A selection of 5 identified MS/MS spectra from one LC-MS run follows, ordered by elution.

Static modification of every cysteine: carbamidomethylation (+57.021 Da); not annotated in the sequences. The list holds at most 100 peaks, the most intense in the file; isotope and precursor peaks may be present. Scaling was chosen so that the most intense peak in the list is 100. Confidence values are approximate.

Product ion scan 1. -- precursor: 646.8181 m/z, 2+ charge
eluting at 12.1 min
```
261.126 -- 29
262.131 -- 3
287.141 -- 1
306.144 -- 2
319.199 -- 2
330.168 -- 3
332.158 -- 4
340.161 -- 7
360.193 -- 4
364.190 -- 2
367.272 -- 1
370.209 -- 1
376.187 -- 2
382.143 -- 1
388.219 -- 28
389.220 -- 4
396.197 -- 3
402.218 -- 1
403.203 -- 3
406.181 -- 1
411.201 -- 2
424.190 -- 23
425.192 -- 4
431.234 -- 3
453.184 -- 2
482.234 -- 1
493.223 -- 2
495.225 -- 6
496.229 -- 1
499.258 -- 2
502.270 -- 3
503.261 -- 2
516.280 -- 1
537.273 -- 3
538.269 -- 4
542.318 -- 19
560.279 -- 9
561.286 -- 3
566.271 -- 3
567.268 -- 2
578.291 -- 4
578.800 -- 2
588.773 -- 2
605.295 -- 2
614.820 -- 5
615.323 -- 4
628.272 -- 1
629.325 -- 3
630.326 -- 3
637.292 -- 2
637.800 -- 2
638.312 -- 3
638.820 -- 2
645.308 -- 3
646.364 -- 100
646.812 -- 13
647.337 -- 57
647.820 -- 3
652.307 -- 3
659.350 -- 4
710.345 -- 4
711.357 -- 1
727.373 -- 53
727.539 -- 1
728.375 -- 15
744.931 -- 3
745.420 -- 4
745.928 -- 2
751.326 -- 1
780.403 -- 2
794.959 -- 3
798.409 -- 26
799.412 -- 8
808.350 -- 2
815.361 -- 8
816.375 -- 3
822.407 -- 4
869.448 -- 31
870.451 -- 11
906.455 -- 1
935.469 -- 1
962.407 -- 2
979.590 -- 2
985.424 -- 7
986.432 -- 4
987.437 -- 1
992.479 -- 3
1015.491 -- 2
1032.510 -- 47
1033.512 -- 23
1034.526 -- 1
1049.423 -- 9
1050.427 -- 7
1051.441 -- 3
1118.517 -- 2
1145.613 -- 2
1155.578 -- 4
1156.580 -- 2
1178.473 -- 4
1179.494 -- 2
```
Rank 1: M(ox)IYAAPNQPGSK
Certainty: 99%
Calculated monoisotopic mass: 1291.6231 Da | Bonds covered: 6 of 11 | Observed mass: 1291.622 Da
Marked peaks:
- 388.219: y4
- 516.280: y5 +Q
- 727.373: y7 +PN
- 364.190: y7(2+)
- 798.409: y8 +A
- 869.448: y9 +A
- 1032.510: y10 +Y
- 261.126: b2 +M(ox)I
- 424.190: b3 +Y
- 495.225: b4 +A
- 370.209: y4-H2O
- 710.345: y7-NH3
- 780.403: y8-H2O
- 1015.491: y10-NH3
- 360.193: b3-CH4SO
- 406.181: b3-H2O
- 396.197: a3
- 614.820: prec-CH4SO(2+)
- 638.312: prec-NH3(2+)
- 306.144: internal YAA
- 340.161: internal PNQ
- 411.201: internal APNQ
- 262.131: b2 13C
- 389.220: y4 13C
- 425.192: b3 13C
- 496.229: b4 13C
- 615.323: prec-CH4SO(2+) 13C
- 728.375: y7 13C
- 799.412: y8 13C
- 870.451: y9 13C
- 1033.512: y10 13C

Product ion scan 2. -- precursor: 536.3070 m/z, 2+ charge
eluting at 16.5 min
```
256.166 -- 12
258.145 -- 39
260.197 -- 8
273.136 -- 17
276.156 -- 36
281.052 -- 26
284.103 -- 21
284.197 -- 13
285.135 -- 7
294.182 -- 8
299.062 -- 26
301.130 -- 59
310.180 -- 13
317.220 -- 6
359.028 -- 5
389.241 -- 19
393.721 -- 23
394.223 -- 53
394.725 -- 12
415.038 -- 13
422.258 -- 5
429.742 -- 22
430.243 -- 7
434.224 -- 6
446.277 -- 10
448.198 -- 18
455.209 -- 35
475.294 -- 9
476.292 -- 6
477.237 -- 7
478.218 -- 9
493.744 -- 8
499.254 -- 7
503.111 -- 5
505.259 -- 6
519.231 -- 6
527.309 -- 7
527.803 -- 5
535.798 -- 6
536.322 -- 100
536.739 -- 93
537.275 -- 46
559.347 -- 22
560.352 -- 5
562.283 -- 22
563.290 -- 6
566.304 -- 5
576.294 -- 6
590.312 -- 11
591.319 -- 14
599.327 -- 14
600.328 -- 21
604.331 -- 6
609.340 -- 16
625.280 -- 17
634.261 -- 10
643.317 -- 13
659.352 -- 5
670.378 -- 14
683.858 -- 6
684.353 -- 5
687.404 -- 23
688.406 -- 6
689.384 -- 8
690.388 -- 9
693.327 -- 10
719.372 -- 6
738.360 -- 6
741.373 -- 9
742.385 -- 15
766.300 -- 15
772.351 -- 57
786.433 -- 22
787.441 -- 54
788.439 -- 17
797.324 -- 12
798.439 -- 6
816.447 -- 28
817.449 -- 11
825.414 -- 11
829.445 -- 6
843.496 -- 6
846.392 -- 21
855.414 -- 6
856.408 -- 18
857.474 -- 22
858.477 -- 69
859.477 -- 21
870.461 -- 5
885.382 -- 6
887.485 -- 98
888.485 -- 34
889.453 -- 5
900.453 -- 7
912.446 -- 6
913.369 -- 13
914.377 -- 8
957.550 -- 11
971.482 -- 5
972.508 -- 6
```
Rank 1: ALAEQGILEK
Certainty: 99%
Calculated monoisotopic mass: 1070.5972 Da | Bonds covered: 6 of 9 | Observed mass: 1070.599 Da
Marked peaks:
- 276.156: y2 +EK
- 389.241: y3 +L
- 559.347: y5 +GI
- 687.404: y6 +Q
- 816.447: y7 +E
- 887.485: y8 +A
- 256.166: b3 +ALA
- 258.145: y2-H2O
- 670.378: y6-NH3
- 798.439: y7-H2O
- 870.461: y8-NH3
- 560.352: y5 13C
- 688.406: y6 13C
- 817.449: y7 13C
- 888.485: y8 13C
Apparently also in the isolation window: IVAPVDGTIGK (2+), giving b3 284.197, y3 317.220, y6 590.312, y7 689.384, y8 786.433, y9 857.474

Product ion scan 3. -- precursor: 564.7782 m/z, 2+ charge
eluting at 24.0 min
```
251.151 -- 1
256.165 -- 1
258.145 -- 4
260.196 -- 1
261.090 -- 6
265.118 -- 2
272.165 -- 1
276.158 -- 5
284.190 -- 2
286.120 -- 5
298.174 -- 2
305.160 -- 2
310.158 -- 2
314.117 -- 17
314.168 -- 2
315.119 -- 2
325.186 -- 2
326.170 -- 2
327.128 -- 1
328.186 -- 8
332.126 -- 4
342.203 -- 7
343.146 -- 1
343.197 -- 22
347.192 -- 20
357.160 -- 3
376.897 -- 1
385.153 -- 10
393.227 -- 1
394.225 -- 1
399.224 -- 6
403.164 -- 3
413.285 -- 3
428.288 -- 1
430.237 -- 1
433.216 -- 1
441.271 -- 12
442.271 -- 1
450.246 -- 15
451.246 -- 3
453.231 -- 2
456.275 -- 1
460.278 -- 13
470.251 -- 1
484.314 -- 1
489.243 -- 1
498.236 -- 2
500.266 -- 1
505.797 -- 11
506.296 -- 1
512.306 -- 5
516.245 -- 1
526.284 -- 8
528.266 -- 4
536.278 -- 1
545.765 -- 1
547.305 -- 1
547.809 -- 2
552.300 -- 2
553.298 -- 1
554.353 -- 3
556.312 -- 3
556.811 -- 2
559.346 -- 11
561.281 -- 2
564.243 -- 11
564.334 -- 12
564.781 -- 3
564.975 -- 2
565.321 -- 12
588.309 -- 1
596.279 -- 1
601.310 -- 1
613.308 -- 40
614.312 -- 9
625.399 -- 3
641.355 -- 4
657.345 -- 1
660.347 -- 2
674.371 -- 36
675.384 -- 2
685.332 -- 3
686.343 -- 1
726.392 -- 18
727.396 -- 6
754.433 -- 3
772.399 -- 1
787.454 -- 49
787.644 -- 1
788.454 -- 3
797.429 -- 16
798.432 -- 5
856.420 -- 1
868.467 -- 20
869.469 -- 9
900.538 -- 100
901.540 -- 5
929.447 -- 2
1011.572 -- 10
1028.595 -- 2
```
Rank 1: EMAAIYGAFR
Certainty: 99%
Calculated monoisotopic mass: 1127.5434 Da | Bonds covered: 6 of 9 | Observed mass: 1127.542 Da
Marked peaks:
- 393.227: y3 +AFR
- 450.246: y4 +G
- 613.308: y5 +Y
- 726.392: y6 +I
- 797.429: y7 +A
- 868.467: y8 +A
- 261.090: b2 +EM
- 332.126: b3 +A
- 403.164: b4 +A
- 516.245: b5 +I
- 305.160: y2-NH3
- 433.216: y4-NH3
- 596.279: y5-NH3
- 314.117: b3-H2O
- 385.153: b4-H2O
- 498.236: b5-H2O
- 564.781: prec(2+)
- 256.165: internal AAI
- 315.119: b3-H2O 13C
- 451.246: y4 13C
- 614.312: y5 13C
- 727.396: y6 13C
- 798.432: y7 13C
- 869.469: y8 13C

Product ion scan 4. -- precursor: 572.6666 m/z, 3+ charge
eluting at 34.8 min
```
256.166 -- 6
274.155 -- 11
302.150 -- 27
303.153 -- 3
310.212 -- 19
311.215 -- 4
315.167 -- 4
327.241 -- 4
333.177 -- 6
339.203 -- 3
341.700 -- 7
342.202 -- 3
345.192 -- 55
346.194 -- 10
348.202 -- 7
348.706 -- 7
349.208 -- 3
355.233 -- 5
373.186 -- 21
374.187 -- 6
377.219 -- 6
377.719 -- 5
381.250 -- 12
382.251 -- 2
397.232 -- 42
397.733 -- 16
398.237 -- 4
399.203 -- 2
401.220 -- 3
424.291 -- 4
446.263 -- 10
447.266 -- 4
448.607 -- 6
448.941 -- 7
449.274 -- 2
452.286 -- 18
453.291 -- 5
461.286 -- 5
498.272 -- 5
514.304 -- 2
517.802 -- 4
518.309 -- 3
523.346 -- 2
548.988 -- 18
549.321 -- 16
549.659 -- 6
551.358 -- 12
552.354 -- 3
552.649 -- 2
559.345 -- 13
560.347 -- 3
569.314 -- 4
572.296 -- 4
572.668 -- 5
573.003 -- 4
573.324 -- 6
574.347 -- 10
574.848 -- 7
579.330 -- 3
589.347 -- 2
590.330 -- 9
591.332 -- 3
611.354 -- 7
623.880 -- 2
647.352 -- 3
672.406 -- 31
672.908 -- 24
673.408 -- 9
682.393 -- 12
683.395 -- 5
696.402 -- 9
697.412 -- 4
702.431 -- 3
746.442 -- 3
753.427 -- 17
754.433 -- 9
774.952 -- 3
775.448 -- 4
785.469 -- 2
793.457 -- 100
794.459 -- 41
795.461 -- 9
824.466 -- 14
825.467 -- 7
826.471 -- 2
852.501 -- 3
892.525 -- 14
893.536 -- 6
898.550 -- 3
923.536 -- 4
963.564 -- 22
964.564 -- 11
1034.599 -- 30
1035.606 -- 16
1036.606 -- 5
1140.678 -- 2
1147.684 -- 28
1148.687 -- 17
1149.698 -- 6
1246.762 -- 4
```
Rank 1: APGFPVLAAVPHIIEGK
Certainty: 99%
Calculated monoisotopic mass: 1714.9770 Da | Bonds covered: 12 of 16 | Observed mass: 1714.978 Da
Marked peaks:
- 333.177: y3 +EGK
- 446.263: y4 +I
- 559.345: y5 +I
- 696.402: y6 +H
- 348.706: y6(2+)
- 793.457: y7 +P
- 397.232: y7(2+)
- 892.525: y8 +V
- 963.564: y9 +A
- 1034.599: y10 +A
- 517.802: y10(2+)
- 1147.684: y11 +L
- 574.347: y11(2+)
- 1246.762: y12 +V
- 623.880: y12(2+)
- 672.406: y13(2+) +P
- 548.988: y16(3+) +PGF
- 373.186: b4
- 569.314: b6 +PV
- 682.393: b7 +L
- 753.427: b8 +A
- 824.466: b9 +A
- 923.536: b10 +V
- 579.330: b12(2+) +PH
- 315.167: y3-H2O
- 775.448: y7-H2O
- 345.192: a4
- 572.668: prec(3+)
- 256.166: internal LAA
- 302.150: internal PGF
- 310.212: internal PVL
- 339.203: internal AAVP
- 348.202: internal PHI
- 355.233: internal VLAA
- 381.250: internal PVLA
- 399.203: internal PGFP
- 401.220: internal GFPV
- 452.286: internal PVLAA
- 461.286: internal PHII
- 498.272: internal PGFPV
- 551.358: internal PVLAAV
- 590.330: internal PHIIE
- 611.354: internal PGFPVL
- 647.352: internal PHIIEG
- 303.153: internal PGF 13C
- 311.215: internal PVL 13C
- 346.194: a4 13C
- 349.208: y6(2+) 13C
- 374.187: b4 13C
- 382.251: internal PVLA 13C
- 397.733: y7(2+) 13C
- 398.237: y7(2+) 13C2
- 447.266: y4 13C
- 453.291: internal PVLAA 13C
- 518.309: y10(2+) 13C
- 549.321: y16(3+) 13C
- 549.659: y16(3+) 13C2
- 560.347: y5 13C
- 573.003: prec(3+) 13C
- 574.848: y11(2+) 13C
- 591.332: internal PHIIE 13C
- 672.908: y13(2+) 13C
- 673.408: y13(2+) 13C2
- 683.395: b7 13C
- 697.412: y6 13C
- 754.433: b8 13C
- 794.459: y7 13C
- 795.461: y7 13C2
- 825.467: b9 13C
- 826.471: b9 13C2
- 893.536: y8 13C
- 964.564: y9 13C
- 1035.606: y10 13C
- 1036.606: y10 13C2
- 1148.687: y11 13C
- 1149.698: y11 13C2

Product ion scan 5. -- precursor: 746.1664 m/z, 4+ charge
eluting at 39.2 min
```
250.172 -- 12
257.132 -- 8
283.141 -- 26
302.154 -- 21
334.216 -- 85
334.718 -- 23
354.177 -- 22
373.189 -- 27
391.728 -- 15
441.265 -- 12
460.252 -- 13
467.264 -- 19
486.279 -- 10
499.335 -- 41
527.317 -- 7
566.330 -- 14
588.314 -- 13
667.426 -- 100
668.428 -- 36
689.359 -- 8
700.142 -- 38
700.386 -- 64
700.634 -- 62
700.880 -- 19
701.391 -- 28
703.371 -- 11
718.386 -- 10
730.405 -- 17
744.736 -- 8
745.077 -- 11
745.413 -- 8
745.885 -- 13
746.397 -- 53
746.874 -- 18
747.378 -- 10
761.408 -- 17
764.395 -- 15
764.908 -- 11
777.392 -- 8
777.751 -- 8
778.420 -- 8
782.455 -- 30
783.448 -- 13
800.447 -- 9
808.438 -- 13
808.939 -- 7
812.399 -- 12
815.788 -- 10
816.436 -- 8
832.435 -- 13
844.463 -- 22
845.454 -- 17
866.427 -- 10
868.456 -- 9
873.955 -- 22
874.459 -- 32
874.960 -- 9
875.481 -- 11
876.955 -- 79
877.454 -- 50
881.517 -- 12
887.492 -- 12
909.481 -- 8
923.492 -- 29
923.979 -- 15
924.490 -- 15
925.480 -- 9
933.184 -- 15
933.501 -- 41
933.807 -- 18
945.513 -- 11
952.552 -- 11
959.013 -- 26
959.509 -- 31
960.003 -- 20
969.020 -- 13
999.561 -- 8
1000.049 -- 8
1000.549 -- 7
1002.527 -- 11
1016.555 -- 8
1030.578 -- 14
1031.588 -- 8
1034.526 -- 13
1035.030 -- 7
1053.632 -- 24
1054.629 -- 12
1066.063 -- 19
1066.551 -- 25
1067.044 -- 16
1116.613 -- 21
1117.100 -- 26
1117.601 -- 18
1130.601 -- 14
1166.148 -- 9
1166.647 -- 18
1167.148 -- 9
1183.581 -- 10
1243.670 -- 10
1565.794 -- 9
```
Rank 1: LAPGQALVSFSNFTRPLMVAVDPAPVKR
Certainty: 90%
Calculated monoisotopic mass: 2980.6321 Da | Bonds covered: 10 of 27 | Observed mass: 2980.636 Da
Marked peaks:
- 499.335: y4
- 250.172: y4(2+)
- 667.426: y6 +PA
- 334.216: y6(2+)
- 782.455: y7 +D
- 391.728: y7(2+)
- 881.517: y8 +V
- 441.265: y8(2+)
- 952.552: y9 +A
- 999.561: y18(2+)
- 1116.613: y20(2+) +SF
- 1166.148: y21(2+) +V
- 777.751: y21(3+)
- 933.184: y26(3+)
- 467.264: b5
- 283.141: internal PGQ
- 354.177: internal APGQ
- 566.330: internal PGQALV
- 334.718: y6(2+) 13C
- 668.428: y6 13C
- 1166.647: y21(2+) 13C
- 1167.148: y21(2+) 13C2
Apparently also in the isolation window: GLMAIPQHFLQDSVLQGLDR (3+), giving b3 302.154, b4 373.189, y4 460.252, y5 588.314, y6 701.391, y8 887.492, y9 1002.527, y11 1243.670

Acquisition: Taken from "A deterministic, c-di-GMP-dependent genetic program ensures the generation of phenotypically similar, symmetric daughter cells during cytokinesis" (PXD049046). The sample was sourced from Myxococcus xanthus. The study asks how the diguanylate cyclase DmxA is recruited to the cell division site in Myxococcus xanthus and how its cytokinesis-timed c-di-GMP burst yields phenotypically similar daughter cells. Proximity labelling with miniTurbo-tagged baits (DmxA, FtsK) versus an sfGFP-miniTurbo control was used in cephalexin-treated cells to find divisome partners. The protein sample was treated with trypsin for digestion. Tandem mass spectra were obtained on Orbitrap Exploris 480 by means of HCD fragmentation.